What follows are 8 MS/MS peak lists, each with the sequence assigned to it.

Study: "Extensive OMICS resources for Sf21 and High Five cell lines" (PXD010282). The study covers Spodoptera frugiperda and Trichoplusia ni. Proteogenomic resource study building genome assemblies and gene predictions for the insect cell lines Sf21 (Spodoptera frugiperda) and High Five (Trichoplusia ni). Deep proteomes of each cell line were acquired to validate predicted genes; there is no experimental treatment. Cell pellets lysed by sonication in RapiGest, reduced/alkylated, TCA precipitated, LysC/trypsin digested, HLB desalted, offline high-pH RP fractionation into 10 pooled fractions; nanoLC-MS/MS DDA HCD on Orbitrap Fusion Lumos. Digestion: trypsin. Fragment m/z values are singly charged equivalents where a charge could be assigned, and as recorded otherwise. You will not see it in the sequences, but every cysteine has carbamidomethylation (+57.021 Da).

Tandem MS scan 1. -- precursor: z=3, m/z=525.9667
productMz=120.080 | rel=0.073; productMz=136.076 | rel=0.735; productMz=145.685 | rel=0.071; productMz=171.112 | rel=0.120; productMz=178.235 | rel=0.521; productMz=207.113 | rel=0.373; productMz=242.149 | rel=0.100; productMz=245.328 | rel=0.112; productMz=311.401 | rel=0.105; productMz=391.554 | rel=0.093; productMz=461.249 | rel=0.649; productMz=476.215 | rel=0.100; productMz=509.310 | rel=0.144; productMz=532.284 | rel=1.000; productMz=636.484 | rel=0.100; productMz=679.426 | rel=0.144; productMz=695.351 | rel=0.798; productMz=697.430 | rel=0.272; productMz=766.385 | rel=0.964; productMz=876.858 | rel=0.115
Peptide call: IGSVLGLGIAYAGTQR
Estimated probability: 90%
Next best: none found
Peak labels:
productMz=120.080 | rel=0.073 | annotation=?; productMz=136.076 | rel=0.735 | annotation=imm. Y; productMz=145.685 | rel=0.071 | annotation=?; productMz=171.112 | rel=0.120 | annotation=b(2); productMz=178.235 | rel=0.521 | annotation=?; productMz=207.113 | rel=0.373 | annotation=?; productMz=242.149 | rel=0.100 | annotation=int. GIA; productMz=245.328 | rel=0.112 | annotation=?; productMz=311.401 | rel=0.105 | annotation=?; productMz=391.554 | rel=0.093 | annotation=?; productMz=461.249 | rel=0.649 | annotation=y(4); productMz=476.215 | rel=0.100 | annotation=?; productMz=509.310 | rel=0.144 | annotation=b(6)-18; productMz=532.284 | rel=1.000 | annotation=y(5); productMz=636.484 | rel=0.100 | annotation=?; productMz=679.426 | rel=0.144 | annotation=b(8)-18; productMz=695.351 | rel=0.798 | annotation=y(6); productMz=697.430 | rel=0.272 | annotation=b(8); productMz=766.385 | rel=0.964 | annotation=y(7); productMz=876.858 | rel=0.115 | annotation=?

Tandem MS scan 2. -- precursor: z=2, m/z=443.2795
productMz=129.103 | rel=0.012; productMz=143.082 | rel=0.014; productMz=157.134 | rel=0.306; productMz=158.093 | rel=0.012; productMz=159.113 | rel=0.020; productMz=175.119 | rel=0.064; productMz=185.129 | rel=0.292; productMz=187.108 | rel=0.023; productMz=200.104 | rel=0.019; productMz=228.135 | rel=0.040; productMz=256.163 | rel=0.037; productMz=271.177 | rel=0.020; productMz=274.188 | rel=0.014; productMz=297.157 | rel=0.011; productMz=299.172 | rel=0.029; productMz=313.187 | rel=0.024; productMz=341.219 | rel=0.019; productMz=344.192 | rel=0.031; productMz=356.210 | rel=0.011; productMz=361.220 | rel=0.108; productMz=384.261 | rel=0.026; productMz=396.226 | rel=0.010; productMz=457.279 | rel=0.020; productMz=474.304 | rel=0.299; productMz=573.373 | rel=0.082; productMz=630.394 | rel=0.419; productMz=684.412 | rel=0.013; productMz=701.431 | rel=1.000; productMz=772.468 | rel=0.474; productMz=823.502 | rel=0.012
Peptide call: LAAGVISVR
Estimated probability: 99%
Next best: none found
Peak labels:
productMz=129.103 | rel=0.012 | annotation=?; productMz=143.082 | rel=0.014 | annotation=int. AA; productMz=157.134 | rel=0.306 | annotation=a(2); productMz=158.093 | rel=0.012 | annotation=y(1)-17; productMz=159.113 | rel=0.020 | annotation=int. SV-28; productMz=175.119 | rel=0.064 | annotation=y(1); productMz=185.129 | rel=0.292 | annotation=b(2); productMz=187.108 | rel=0.023 | annotation=int. SV; productMz=200.104 | rel=0.019 | annotation=int. AAG; productMz=228.135 | rel=0.040 | annotation=int. AGV; productMz=256.163 | rel=0.037 | annotation=b(3); productMz=271.177 | rel=0.020 | annotation=?; productMz=274.188 | rel=0.014 | annotation=y(2); productMz=297.157 | rel=0.011 | annotation=?; productMz=299.172 | rel=0.029 | annotation=int. AAGV; productMz=313.187 | rel=0.024 | annotation=b(4); productMz=341.219 | rel=0.019 | annotation=int. AGVI; productMz=344.192 | rel=0.031 | annotation=y(3)-17; productMz=356.210 | rel=0.011 | annotation=?; productMz=361.220 | rel=0.108 | annotation=y(3); productMz=384.261 | rel=0.026 | annotation=?; productMz=396.226 | rel=0.010 | annotation=?; productMz=457.279 | rel=0.020 | annotation=y(4)-17; productMz=474.304 | rel=0.299 | annotation=y(4); productMz=573.373 | rel=0.082 | annotation=y(5); productMz=630.394 | rel=0.419 | annotation=y(6); productMz=684.412 | rel=0.013 | annotation=?; productMz=701.431 | rel=1.000 | annotation=y(7); productMz=772.468 | rel=0.474 | annotation=y(8); productMz=823.502 | rel=0.012 | annotation=?

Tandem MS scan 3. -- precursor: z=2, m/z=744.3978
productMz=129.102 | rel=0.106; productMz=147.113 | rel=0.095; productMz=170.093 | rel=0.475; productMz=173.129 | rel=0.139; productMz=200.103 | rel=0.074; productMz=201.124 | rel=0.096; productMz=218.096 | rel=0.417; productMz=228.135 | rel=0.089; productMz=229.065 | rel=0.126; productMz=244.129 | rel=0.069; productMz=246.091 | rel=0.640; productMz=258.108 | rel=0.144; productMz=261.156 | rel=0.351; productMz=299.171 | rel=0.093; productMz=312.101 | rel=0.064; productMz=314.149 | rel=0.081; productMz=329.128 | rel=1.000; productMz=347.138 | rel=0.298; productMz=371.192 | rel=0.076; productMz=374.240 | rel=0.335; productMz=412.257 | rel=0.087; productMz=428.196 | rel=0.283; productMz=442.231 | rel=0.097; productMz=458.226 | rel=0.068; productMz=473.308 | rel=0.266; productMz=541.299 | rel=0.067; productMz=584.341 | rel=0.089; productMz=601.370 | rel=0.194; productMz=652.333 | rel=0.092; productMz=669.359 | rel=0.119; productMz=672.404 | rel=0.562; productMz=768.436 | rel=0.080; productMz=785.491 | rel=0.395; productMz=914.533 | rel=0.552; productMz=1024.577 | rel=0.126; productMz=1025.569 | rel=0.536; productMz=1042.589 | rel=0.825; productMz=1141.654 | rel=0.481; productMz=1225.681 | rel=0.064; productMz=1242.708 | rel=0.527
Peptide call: NMTVQEIAQVLNK
Estimated probability: 99%
Next best: none found
Peak labels:
productMz=129.102 | rel=0.106 | annotation=y(1)-18; productMz=147.113 | rel=0.095 | annotation=y(1); productMz=170.093 | rel=0.475 | annotation=?; productMz=173.129 | rel=0.139 | annotation=int. TV-28; productMz=200.103 | rel=0.074 | annotation=int. AQ; productMz=201.124 | rel=0.096 | annotation=int. TV; productMz=218.096 | rel=0.417 | annotation=a(2); productMz=228.135 | rel=0.089 | annotation=int. VQ; productMz=229.065 | rel=0.126 | annotation=b(2)-17; productMz=244.129 | rel=0.069 | annotation=y(2)-17; productMz=246.091 | rel=0.640 | annotation=b(2); productMz=258.108 | rel=0.144 | annotation=int. QE; productMz=261.156 | rel=0.351 | annotation=y(2); productMz=299.171 | rel=0.093 | annotation=int. AQV; productMz=312.101 | rel=0.064 | annotation=?; productMz=314.149 | rel=0.081 | annotation=?; productMz=329.128 | rel=1.000 | annotation=b(3)-18; productMz=347.138 | rel=0.298 | annotation=b(3); productMz=371.192 | rel=0.076 | annotation=int. QEI; productMz=374.240 | rel=0.335 | annotation=y(3); productMz=412.257 | rel=0.087 | annotation=int. IAQV; productMz=428.196 | rel=0.283 | annotation=b(4)-18; productMz=442.231 | rel=0.097 | annotation=int. QEIA; productMz=458.226 | rel=0.068 | annotation=int. TVQE; productMz=473.308 | rel=0.266 | annotation=y(4); productMz=541.299 | rel=0.067 | annotation=?; productMz=584.341 | rel=0.089 | annotation=y(5)-17; productMz=601.370 | rel=0.194 | annotation=y(5); productMz=652.333 | rel=0.092 | annotation=?; productMz=669.359 | rel=0.119 | annotation=?; productMz=672.404 | rel=0.562 | annotation=y(6); productMz=768.436 | rel=0.080 | annotation=?; productMz=785.491 | rel=0.395 | annotation=y(7); productMz=914.533 | rel=0.552 | annotation=y(8); productMz=1024.577 | rel=0.126 | annotation=y(9)-18; productMz=1025.569 | rel=0.536 | annotation=y(9)-17; productMz=1042.589 | rel=0.825 | annotation=y(9); productMz=1141.654 | rel=0.481 | annotation=y(10); productMz=1225.681 | rel=0.064 | annotation=y(11)-17; productMz=1242.708 | rel=0.527 | annotation=y(11)

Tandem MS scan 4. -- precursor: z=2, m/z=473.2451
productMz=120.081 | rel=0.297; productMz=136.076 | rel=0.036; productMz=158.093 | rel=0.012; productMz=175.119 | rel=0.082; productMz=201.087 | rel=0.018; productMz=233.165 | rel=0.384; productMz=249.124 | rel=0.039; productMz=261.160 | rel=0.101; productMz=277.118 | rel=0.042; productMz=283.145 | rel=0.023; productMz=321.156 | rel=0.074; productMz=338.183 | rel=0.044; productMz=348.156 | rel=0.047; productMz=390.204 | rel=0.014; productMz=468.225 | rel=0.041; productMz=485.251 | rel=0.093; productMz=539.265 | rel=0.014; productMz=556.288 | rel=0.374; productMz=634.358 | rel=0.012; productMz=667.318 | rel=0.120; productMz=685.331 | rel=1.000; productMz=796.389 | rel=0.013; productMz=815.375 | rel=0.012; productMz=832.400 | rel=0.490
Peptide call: LFEAFYR
Estimated probability: 99%
Next best: none found
Peak labels:
productMz=120.081 | rel=0.297 | annotation=imm. F; productMz=136.076 | rel=0.036 | annotation=imm. Y; productMz=158.093 | rel=0.012 | annotation=y(1)-17; productMz=175.119 | rel=0.082 | annotation=y(1); productMz=201.087 | rel=0.018 | annotation=int. EA; productMz=233.165 | rel=0.384 | annotation=a(2); productMz=249.124 | rel=0.039 | annotation=int. FE-28; productMz=261.160 | rel=0.101 | annotation=b(2); productMz=277.118 | rel=0.042 | annotation=int. FE; productMz=283.145 | rel=0.023 | annotation=?; productMz=321.156 | rel=0.074 | annotation=y(2)-17; productMz=338.183 | rel=0.044 | annotation=y(2); productMz=348.156 | rel=0.047 | annotation=int. FEA; productMz=390.204 | rel=0.014 | annotation=b(3); productMz=468.225 | rel=0.041 | annotation=y(3)-17; productMz=485.251 | rel=0.093 | annotation=y(3); productMz=539.265 | rel=0.014 | annotation=y(4)-17; productMz=556.288 | rel=0.374 | annotation=y(4); productMz=634.358 | rel=0.012 | annotation=?; productMz=667.318 | rel=0.120 | annotation=y(5)-18; productMz=685.331 | rel=1.000 | annotation=y(5); productMz=796.389 | rel=0.013 | annotation=?; productMz=815.375 | rel=0.012 | annotation=y(6)-17; productMz=832.400 | rel=0.490 | annotation=y(6)

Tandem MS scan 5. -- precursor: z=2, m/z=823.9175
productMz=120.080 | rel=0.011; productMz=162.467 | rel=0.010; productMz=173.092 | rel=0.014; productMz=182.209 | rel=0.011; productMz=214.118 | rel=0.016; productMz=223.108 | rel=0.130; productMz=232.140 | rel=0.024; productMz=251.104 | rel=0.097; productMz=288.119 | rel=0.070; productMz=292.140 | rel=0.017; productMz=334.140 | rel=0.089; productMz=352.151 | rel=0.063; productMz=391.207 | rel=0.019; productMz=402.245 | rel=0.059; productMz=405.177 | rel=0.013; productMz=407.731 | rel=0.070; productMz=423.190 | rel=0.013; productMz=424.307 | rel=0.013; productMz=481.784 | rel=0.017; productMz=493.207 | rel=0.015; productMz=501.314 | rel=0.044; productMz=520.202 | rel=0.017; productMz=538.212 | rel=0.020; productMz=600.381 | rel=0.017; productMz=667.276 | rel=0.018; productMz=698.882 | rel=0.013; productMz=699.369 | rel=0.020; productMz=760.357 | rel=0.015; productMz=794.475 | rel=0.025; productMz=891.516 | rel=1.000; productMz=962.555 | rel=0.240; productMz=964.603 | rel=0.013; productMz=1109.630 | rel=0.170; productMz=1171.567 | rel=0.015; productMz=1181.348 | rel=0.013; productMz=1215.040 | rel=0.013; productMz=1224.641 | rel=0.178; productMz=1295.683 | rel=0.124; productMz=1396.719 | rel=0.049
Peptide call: SYTADFAPGHVVGLGR
Estimated probability: 99%
Next best: none found
Peak labels:
productMz=120.080 | rel=0.011 | annotation=imm. F; productMz=162.467 | rel=0.010 | annotation=?; productMz=173.092 | rel=0.014 | annotation=int. TA; productMz=182.209 | rel=0.011 | annotation=?; productMz=214.118 | rel=0.016 | annotation=?; productMz=223.108 | rel=0.130 | annotation=a(2); productMz=232.140 | rel=0.024 | annotation=y(2); productMz=251.104 | rel=0.097 | annotation=b(2); productMz=288.119 | rel=0.070 | annotation=int. TAD; productMz=292.140 | rel=0.017 | annotation=int. PGH; productMz=334.140 | rel=0.089 | annotation=b(3)-18; productMz=352.151 | rel=0.063 | annotation=b(3); productMz=391.207 | rel=0.019 | annotation=int. PGHV; productMz=402.245 | rel=0.059 | annotation=y(4); productMz=405.177 | rel=0.013 | annotation=b(4)-18; productMz=407.731 | rel=0.070 | annotation=?; productMz=423.190 | rel=0.013 | annotation=b(4); productMz=424.307 | rel=0.013 | annotation=?; productMz=481.784 | rel=0.017 | annotation=y(10)^2; productMz=493.207 | rel=0.015 | annotation=?; productMz=501.314 | rel=0.044 | annotation=y(5); productMz=520.202 | rel=0.017 | annotation=b(5)-18; productMz=538.212 | rel=0.020 | annotation=b(5); productMz=600.381 | rel=0.017 | annotation=y(6); productMz=667.276 | rel=0.018 | annotation=b(6)-18; productMz=698.882 | rel=0.013 | annotation=y(14)^2; productMz=699.369 | rel=0.020 | annotation=?; productMz=760.357 | rel=0.015 | annotation=?; productMz=794.475 | rel=0.025 | annotation=y(8); productMz=891.516 | rel=1.000 | annotation=y(9); productMz=962.555 | rel=0.240 | annotation=y(10); productMz=964.603 | rel=0.013 | annotation=?; productMz=1109.630 | rel=0.170 | annotation=y(11); productMz=1171.567 | rel=0.015 | annotation=?; productMz=1181.348 | rel=0.013 | annotation=?; productMz=1215.040 | rel=0.013 | annotation=?; productMz=1224.641 | rel=0.178 | annotation=y(12); productMz=1295.683 | rel=0.124 | annotation=y(13); productMz=1396.719 | rel=0.049 | annotation=y(14)

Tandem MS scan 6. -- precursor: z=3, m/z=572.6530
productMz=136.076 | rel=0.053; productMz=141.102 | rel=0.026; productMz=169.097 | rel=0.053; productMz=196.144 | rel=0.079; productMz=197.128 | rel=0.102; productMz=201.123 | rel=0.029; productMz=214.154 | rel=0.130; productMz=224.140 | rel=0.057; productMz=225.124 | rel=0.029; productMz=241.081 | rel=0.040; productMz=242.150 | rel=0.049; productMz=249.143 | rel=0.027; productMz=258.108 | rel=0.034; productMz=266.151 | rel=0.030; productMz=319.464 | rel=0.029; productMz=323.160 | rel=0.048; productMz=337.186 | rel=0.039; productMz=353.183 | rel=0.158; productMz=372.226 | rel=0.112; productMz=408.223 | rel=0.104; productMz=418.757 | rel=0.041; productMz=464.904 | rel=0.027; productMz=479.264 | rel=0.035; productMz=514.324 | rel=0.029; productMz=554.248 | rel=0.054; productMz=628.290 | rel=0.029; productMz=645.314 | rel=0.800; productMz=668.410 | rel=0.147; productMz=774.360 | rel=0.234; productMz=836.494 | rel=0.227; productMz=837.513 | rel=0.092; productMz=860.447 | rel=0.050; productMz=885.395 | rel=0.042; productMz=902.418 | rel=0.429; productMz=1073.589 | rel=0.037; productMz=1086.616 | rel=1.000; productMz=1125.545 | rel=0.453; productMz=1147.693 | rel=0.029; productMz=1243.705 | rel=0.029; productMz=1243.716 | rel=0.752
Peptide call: LSNSAPPAAAPAPAKPQK
Estimated probability: 90%
Next best: none found
Peak labels:
productMz=136.076 | rel=0.053 | annotation=?; productMz=141.102 | rel=0.026 | annotation=?; productMz=169.097 | rel=0.053 | annotation=?; productMz=196.144 | rel=0.079 | annotation=?; productMz=197.128 | rel=0.102 | annotation=?; productMz=201.123 | rel=0.029 | annotation=b(2); productMz=214.154 | rel=0.130 | annotation=?; productMz=224.140 | rel=0.057 | annotation=?; productMz=225.124 | rel=0.029 | annotation=?; productMz=241.081 | rel=0.040 | annotation=?; productMz=242.150 | rel=0.049 | annotation=y(4)-17^2; productMz=249.143 | rel=0.027 | annotation=?; productMz=258.108 | rel=0.034 | annotation=?; productMz=266.151 | rel=0.030 | annotation=int. APP; productMz=319.464 | rel=0.029 | annotation=?; productMz=323.160 | rel=0.048 | annotation=?; productMz=337.186 | rel=0.039 | annotation=int. APPA; productMz=353.183 | rel=0.158 | annotation=int. SAPP; productMz=372.226 | rel=0.112 | annotation=y(3); productMz=408.223 | rel=0.104 | annotation=int. PPAAA; productMz=418.757 | rel=0.041 | annotation=y(8)^2; productMz=464.904 | rel=0.027 | annotation=?; productMz=479.264 | rel=0.035 | annotation=int. PAAAPA; productMz=514.324 | rel=0.029 | annotation=?; productMz=554.248 | rel=0.054 | annotation=?; productMz=628.290 | rel=0.029 | annotation=?; productMz=645.314 | rel=0.800 | annotation=?; productMz=668.410 | rel=0.147 | annotation=y(6); productMz=774.360 | rel=0.234 | annotation=?; productMz=836.494 | rel=0.227 | annotation=y(8); productMz=837.513 | rel=0.092 | annotation=?; productMz=860.447 | rel=0.050 | annotation=?; productMz=885.395 | rel=0.042 | annotation=?; productMz=902.418 | rel=0.429 | annotation=?; productMz=1073.589 | rel=0.037 | annotation=?; productMz=1086.616 | rel=1.000 | annotation=?; productMz=1125.545 | rel=0.453 | annotation=?; productMz=1147.693 | rel=0.029 | annotation=?; productMz=1243.705 | rel=0.029 | annotation=?; productMz=1243.716 | rel=0.752 | annotation=y(13)

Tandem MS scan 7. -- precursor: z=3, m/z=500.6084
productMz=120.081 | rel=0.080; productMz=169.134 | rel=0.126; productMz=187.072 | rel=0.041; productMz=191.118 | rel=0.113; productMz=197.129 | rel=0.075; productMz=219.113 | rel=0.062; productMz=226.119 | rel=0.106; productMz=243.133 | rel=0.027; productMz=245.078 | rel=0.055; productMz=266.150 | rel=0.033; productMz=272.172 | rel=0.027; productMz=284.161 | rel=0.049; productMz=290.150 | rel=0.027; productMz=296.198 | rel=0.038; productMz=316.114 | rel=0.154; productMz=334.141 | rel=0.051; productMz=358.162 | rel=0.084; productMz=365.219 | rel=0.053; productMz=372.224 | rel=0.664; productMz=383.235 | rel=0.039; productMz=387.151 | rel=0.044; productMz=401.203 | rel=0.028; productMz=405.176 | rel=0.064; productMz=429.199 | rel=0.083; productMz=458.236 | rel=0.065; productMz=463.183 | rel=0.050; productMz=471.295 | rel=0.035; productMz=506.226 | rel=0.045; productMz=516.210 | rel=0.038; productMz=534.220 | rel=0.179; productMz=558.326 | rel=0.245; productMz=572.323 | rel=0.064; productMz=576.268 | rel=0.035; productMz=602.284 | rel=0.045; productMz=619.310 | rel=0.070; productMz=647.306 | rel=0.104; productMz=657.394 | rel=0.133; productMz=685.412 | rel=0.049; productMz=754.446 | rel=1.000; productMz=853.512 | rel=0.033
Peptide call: AFADEIVPVSVPQK
Estimated probability: 99%
Next best: none found
Peak labels:
productMz=120.081 | rel=0.080 | annotation=imm. F; productMz=169.134 | rel=0.126 | annotation=int. VP-28; productMz=187.072 | rel=0.041 | annotation=int. AD; productMz=191.118 | rel=0.113 | annotation=a(2); productMz=197.129 | rel=0.075 | annotation=int. VP; productMz=219.113 | rel=0.062 | annotation=b(2); productMz=226.119 | rel=0.106 | annotation=int. PQ; productMz=243.133 | rel=0.027 | annotation=int. EI; productMz=245.078 | rel=0.055 | annotation=int. DE; productMz=266.150 | rel=0.033 | annotation=int. PVS-18; productMz=272.172 | rel=0.027 | annotation=?; productMz=284.161 | rel=0.049 | annotation=int. PVS; productMz=290.150 | rel=0.027 | annotation=b(3); productMz=296.198 | rel=0.038 | annotation=int. VPV; productMz=316.114 | rel=0.154 | annotation=int. ADE; productMz=334.141 | rel=0.051 | annotation=int. FAD; productMz=358.162 | rel=0.084 | annotation=int. DEI; productMz=365.219 | rel=0.053 | annotation=?; productMz=372.224 | rel=0.664 | annotation=y(3); productMz=383.235 | rel=0.039 | annotation=?; productMz=387.151 | rel=0.044 | annotation=?; productMz=401.203 | rel=0.028 | annotation=?; productMz=405.176 | rel=0.064 | annotation=b(4); productMz=429.199 | rel=0.083 | annotation=int. ADEI; productMz=458.236 | rel=0.065 | annotation=?; productMz=463.183 | rel=0.050 | annotation=int. FADE; productMz=471.295 | rel=0.035 | annotation=y(4); productMz=506.226 | rel=0.045 | annotation=a(5); productMz=516.210 | rel=0.038 | annotation=b(5)-18; productMz=534.220 | rel=0.179 | annotation=b(5); productMz=558.326 | rel=0.245 | annotation=y(5); productMz=572.323 | rel=0.064 | annotation=?; productMz=576.268 | rel=0.035 | annotation=?; productMz=602.284 | rel=0.045 | annotation=?; productMz=619.310 | rel=0.070 | annotation=a(6); productMz=647.306 | rel=0.104 | annotation=b(6); productMz=657.394 | rel=0.133 | annotation=y(6); productMz=685.412 | rel=0.049 | annotation=?; productMz=754.446 | rel=1.000 | annotation=y(7); productMz=853.512 | rel=0.033 | annotation=y(8)

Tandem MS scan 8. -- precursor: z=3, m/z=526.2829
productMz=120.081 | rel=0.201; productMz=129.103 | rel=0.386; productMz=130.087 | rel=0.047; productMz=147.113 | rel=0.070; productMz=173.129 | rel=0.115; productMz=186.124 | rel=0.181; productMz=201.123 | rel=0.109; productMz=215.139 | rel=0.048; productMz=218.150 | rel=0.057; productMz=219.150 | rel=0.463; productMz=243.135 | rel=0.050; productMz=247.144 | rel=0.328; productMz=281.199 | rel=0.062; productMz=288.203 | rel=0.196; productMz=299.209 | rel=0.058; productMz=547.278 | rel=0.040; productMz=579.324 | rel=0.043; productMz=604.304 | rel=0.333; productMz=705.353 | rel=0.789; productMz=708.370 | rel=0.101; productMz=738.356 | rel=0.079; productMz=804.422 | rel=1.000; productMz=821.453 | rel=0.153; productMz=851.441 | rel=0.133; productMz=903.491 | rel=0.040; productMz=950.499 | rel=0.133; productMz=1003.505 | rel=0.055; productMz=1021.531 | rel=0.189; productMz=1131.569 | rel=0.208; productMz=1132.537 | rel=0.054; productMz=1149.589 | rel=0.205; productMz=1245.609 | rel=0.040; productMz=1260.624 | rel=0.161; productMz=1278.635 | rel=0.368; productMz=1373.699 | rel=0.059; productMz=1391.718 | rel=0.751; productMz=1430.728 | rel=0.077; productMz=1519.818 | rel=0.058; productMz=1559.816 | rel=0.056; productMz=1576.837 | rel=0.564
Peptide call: GKLEQAELERFEK
Estimated probability: 99%
Next best: none found
Peak labels:
productMz=120.081 | rel=0.201 | annotation=imm. F; productMz=129.103 | rel=0.386 | annotation=y(1)-18; productMz=130.087 | rel=0.047 | annotation=y(1)-17; productMz=147.113 | rel=0.070 | annotation=y(1); productMz=173.129 | rel=0.115 | annotation=?; productMz=186.124 | rel=0.181 | annotation=b(2); productMz=201.123 | rel=0.109 | annotation=?; productMz=215.139 | rel=0.048 | annotation=int. LE-28; productMz=218.150 | rel=0.057 | annotation=?; productMz=219.150 | rel=0.463 | annotation=?; productMz=243.135 | rel=0.050 | annotation=int. LE; productMz=247.144 | rel=0.328 | annotation=?; productMz=281.199 | rel=0.062 | annotation=b(3)-18; productMz=288.203 | rel=0.196 | annotation=?; productMz=299.209 | rel=0.058 | annotation=b(3); productMz=547.278 | rel=0.040 | annotation=?; productMz=579.324 | rel=0.043 | annotation=y(4); productMz=604.304 | rel=0.333 | annotation=?; productMz=705.353 | rel=0.789 | annotation=?; productMz=708.370 | rel=0.101 | annotation=y(5); productMz=738.356 | rel=0.079 | annotation=?; productMz=804.422 | rel=1.000 | annotation=y(6)-17; productMz=821.453 | rel=0.153 | annotation=y(6); productMz=851.441 | rel=0.133 | annotation=?; productMz=903.491 | rel=0.040 | annotation=?; productMz=950.499 | rel=0.133 | annotation=y(7); productMz=1003.505 | rel=0.055 | annotation=?; productMz=1021.531 | rel=0.189 | annotation=y(8); productMz=1131.569 | rel=0.208 | annotation=y(9)-18; productMz=1132.537 | rel=0.054 | annotation=?; productMz=1149.589 | rel=0.205 | annotation=y(9); productMz=1245.609 | rel=0.040 | annotation=?; productMz=1260.624 | rel=0.161 | annotation=y(10)-18; productMz=1278.635 | rel=0.368 | annotation=y(10); productMz=1373.699 | rel=0.059 | annotation=y(11)-18; productMz=1391.718 | rel=0.751 | annotation=y(11); productMz=1430.728 | rel=0.077 | annotation=b(12); productMz=1519.818 | rel=0.058 | annotation=y(12); productMz=1559.816 | rel=0.056 | annotation=?; productMz=1576.837 | rel=0.564 | annotation=prec